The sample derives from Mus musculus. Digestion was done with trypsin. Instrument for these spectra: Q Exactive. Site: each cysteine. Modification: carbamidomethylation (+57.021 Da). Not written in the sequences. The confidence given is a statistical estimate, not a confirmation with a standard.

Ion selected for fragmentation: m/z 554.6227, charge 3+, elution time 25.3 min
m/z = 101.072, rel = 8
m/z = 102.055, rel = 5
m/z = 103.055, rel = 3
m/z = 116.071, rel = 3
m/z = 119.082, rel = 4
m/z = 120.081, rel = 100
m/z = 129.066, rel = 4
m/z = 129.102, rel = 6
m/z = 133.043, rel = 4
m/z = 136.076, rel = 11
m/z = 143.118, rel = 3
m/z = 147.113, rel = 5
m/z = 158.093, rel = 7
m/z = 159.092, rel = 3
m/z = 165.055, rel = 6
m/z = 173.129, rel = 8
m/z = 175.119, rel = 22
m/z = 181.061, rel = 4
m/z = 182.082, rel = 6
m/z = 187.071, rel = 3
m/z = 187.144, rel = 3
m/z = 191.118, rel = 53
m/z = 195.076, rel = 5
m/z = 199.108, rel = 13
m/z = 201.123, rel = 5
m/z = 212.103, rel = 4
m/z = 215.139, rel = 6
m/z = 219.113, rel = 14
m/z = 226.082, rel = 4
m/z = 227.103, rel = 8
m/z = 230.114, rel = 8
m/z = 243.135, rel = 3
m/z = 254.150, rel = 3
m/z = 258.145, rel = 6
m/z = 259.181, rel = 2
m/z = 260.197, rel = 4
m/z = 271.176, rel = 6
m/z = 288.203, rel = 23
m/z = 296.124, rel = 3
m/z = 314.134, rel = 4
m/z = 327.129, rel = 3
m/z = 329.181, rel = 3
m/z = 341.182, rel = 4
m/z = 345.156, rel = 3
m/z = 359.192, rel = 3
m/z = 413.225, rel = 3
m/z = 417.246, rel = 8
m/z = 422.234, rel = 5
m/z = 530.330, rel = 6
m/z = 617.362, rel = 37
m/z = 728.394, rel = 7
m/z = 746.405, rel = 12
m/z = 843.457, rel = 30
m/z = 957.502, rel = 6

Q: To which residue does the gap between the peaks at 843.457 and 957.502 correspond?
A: They sit 114.045 apart, and that matches asparagine (N) (residue mass 114.043).

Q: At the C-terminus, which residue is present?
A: That is arginine (R).

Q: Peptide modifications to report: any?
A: Modifications to report: none.

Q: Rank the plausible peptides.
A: AFSGLTQNPESIELR 99%

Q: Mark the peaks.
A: 175.12 is y1 | 288.20 is y2 | 417.25 is y3 | 530.33 is y4 | 617.36 is y5 | 746.41 is y6 | 843.46 is y7 | 422.23 is y7++ | 957.50 is y8 | 219.11 is b2 | 158.09 is y1-NH3 | 271.18 is y2-NH3 | 728.39 is y6-H2O | 413.23 is y7-H2O++ | 345.16 is b4-H2O | 191.12 is a2 | 173.13 is internal-SI-CO | 187.14 is internal-LT-CO | 199.11 is internal-PE-CO | 201.12 is internal-SI | 212.10 is internal-NP | 215.14 is internal-LT | 227.10 is internal-PE | 230.11 is internal-TQ | 243.14 is internal-IE | 258.15 is internal-SGL | 296.12 is internal-PES-H2O | 314.13 is internal-PES | 359.19 is internal-SGLT | 101.07 is immonium Q | 102.06 is immonium E | 120.08 is immonium F

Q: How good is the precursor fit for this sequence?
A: Using the theoretical m/z of 554.6213, one obtains an error of +2.5 ppm.

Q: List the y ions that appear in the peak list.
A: y1, y2, y3, y4, y5, y6, y7 and y8.

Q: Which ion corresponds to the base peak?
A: m/z 120.081 = immonium F; the immonium ion of phenylalanine.

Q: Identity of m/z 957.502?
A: The signal at m/z 957.502 corresponds to y8, namely the last 8 residues (NPESIELR), charge 1+.